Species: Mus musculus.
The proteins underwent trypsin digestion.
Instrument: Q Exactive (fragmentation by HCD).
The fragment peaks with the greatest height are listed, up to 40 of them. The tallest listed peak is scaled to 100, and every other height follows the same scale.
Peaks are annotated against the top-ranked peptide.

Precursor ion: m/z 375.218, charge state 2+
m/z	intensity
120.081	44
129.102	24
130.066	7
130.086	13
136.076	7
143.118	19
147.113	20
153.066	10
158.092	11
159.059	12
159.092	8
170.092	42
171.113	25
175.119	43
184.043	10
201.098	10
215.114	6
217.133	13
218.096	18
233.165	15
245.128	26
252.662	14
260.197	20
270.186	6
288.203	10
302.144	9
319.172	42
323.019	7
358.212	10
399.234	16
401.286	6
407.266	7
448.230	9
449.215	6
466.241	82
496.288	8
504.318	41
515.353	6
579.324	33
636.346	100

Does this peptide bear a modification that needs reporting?
Modifications to report: none.

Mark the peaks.
y1 175.119; y3 319.172; y4 466.241; y5 579.324; y6 636.346; b2 171.113; y1-NH3 158.092; y2-NH3 215.114; y3-NH3 302.144; y4-H2O 448.230; y4-NH3 449.215; a2 143.118; F immonium 120.081

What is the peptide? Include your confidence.
LGLFSGR
Conf.: 0.99

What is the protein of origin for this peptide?
Integrator complex subunit 5 (Ints5, Q8CHT3), residues 998 to 1004.